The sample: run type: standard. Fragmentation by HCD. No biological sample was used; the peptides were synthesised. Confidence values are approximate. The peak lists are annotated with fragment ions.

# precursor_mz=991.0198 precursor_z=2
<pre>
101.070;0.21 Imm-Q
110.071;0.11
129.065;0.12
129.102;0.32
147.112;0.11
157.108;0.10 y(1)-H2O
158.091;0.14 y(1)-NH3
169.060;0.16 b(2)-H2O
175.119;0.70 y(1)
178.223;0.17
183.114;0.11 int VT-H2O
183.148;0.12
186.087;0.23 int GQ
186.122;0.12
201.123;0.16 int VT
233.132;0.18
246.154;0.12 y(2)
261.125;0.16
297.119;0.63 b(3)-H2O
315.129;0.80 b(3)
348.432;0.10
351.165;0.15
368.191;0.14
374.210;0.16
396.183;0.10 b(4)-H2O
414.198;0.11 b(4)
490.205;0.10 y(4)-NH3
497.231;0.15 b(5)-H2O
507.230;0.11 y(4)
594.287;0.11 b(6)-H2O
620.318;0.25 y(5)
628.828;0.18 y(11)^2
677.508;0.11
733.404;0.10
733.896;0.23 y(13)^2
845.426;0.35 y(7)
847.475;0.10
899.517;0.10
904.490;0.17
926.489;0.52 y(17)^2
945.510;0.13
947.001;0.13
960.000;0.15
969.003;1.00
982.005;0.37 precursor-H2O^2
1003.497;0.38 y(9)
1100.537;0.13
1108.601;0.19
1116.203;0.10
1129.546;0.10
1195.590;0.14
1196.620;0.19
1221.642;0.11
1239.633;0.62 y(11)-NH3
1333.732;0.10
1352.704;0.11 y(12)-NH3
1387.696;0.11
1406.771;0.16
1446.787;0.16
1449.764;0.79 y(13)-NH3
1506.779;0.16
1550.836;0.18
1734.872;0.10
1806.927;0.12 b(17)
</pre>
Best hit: EGQVTPLPRGTPQLC[Carbamidomethyl]TAR, secure, 99%
Mods: carbamidomethylation on C15; Calculated mass: 1980.0211 Da; Share of listed intensity explained: 58%; Observed mass: 1980.025 Da